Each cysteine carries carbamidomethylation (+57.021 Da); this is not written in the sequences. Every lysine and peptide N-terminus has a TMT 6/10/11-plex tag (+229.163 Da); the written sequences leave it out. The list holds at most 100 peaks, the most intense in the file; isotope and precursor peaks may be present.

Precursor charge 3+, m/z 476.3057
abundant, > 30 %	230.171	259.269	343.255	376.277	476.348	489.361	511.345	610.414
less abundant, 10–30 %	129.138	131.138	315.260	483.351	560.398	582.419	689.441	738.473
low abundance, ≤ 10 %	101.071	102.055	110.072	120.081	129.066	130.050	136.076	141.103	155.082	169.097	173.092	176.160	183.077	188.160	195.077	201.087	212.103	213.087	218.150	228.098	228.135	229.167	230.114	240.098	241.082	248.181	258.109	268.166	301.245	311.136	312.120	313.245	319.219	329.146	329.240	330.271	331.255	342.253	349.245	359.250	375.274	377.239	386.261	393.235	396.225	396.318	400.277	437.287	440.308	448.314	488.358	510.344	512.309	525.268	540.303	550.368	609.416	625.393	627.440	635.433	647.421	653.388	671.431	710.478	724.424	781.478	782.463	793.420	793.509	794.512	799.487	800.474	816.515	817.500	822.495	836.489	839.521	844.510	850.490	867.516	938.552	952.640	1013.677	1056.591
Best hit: IPAVQEAIK, 99%
Modified residues: only the fixed ones | Chemical formula: C60[13C]8H117N13[15N]2O17 | Precursor error: -0.6 ppm | Matched intensity: 69% | Bond coverage: 8 of 8 | Source protein: Chaperone protein DnaK (dnaK, P17820) | Precursor neutral mass: 1425.895 Da
Annotation:
mz,ion
101.071,imm Q
102.055,imm E
129.138,reporter
131.138,reporter
141.103,internal PA-CO
169.097,internal PA
173.092,internal EA-CO
183.077,internal EA-H2O
201.087,internal EA
228.135,internal VQ
230.114,internal QE-CO
230.171,whole tag
240.098,internal QE-H2O
258.109,internal QE
268.166,internal PAV
311.136,internal QEA-H2O
315.260,a1
329.146,internal QEA
343.255,b1
359.250,y1-NH3
376.277,y1
396.225,internal PAVQ
440.308,b2
483.351,a3
489.361,y2
511.345,b3
525.268,internal PAVQE
560.398,y3
582.419,a4
610.414,b4
671.431,y4-H2O
689.441,y4
710.478,a5
738.473,b5
799.487,y5-H2O
800.474,y5-NH3
817.500,y5
839.521,a6
850.490,b6-NH3
867.516,b6
938.552,b7

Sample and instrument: Taxon: Bacillus subtilis PY79. Recorded for this sample: strain: PY79; material: mature spores; extract: high pH reversed-phase peptide fraction; fraction: 5. The proteins were cleaved with trypsin. The measurements were made on Orbitrap Fusion.